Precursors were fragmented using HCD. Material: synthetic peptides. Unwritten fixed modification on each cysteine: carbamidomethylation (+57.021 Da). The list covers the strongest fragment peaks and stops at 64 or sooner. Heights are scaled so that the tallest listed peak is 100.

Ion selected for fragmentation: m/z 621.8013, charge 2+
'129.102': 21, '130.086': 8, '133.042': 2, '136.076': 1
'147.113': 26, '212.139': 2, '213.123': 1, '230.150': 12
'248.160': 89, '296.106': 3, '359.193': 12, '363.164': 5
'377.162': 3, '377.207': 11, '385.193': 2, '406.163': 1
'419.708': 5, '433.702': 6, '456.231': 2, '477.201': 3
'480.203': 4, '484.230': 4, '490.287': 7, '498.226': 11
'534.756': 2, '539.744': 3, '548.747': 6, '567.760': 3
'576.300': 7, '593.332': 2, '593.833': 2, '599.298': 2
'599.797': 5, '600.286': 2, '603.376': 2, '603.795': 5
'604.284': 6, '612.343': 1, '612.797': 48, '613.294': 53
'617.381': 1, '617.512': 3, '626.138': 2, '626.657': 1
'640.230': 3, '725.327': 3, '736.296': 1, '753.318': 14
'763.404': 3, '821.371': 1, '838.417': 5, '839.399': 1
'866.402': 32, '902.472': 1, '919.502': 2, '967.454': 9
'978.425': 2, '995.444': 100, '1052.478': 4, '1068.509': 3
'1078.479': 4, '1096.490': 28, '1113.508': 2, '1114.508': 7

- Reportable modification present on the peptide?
  The answer is no.

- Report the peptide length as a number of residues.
  9 residues.

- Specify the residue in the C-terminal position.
  That is lysine (K).

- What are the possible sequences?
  {"CYRCLLETK": "very high, 99%"}

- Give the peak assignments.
  147.113 -> y1; 248.160 -> y2; 377.207 -> y3; 490.287 -> y4; 603.376 -> y5; 763.404 -> y6; 919.502 -> y7; 480.203 -> b3; 640.230 -> b4; 753.318 -> b5; 377.162 -> b5²⁺; 866.402 -> b6; 433.702 -> b6²⁺; 995.444 -> b7; 498.226 -> b7²⁺; 1096.490 -> b8; 548.747 -> b8²⁺; 129.102 -> y1-H2O; 130.086 -> y1-NH3; 230.150 -> y2-H2O; 359.193 -> y3-H2O; 902.472 -> y7-NH3; 736.296 -> b5-NH3; 978.425 -> b7-NH3; 1078.479 -> b8-H2O; 539.744 -> b8-H2O²⁺; 133.042 -> a1; 296.106 -> a2; 725.327 -> a5; 967.454 -> a7; 612.797 -> prec-H2O²⁺; 613.294 -> prec-NH3²⁺; 136.076 -> immonium Y

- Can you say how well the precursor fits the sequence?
  m/z calculated: 621.8021. Resulting error: -1.3 ppm.

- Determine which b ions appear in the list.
  b3, b4, b5, b6, b7 and b8.

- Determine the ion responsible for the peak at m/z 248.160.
  It is y2 at m/z 248.160: the last 2 residues (TK), charge 1+.

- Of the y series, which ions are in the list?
  y1, y2, y3, y4, y5, y6 and y7.